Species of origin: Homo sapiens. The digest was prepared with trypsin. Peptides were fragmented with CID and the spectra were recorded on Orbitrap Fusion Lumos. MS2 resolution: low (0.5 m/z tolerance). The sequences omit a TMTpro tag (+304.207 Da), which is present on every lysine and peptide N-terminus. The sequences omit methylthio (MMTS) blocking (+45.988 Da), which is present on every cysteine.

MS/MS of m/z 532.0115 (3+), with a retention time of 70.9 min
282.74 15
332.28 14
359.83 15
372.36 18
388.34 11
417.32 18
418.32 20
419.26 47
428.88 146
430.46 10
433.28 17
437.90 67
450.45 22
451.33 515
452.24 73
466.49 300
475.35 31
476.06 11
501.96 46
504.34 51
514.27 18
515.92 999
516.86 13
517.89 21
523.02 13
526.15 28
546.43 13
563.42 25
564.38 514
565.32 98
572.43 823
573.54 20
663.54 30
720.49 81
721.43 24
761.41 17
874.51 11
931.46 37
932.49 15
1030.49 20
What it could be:
1) LGQASLGVIK (confident, 99%)
PTMs: only the fixed ones
Calculated monoisotopic mass: 1593.0111 Da
Error: +1.0 ppm
Intensity explained: 90%
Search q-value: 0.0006
Ions assigned: 451.33 is y1 +K, 564.38 is y2 +I, 663.54 is y3 +V, 720.49 is y4 +G, 475.35 is b2 +LG, 761.41 is b5 +QAS, 874.51 is b6 +L, 437.90 is b6++, 931.46 is b7 +G, 466.49 is b7++, 515.92 is b8++ +V, 572.43 is b9++ +I, 428.88 is b6-H2O++, 563.42 is b9-H2O++, 526.15 is parent-H2O+++, 452.24 is y1 13C, 565.32 is y2 13C, 721.43 is y4 13C, 932.49 is b7 13C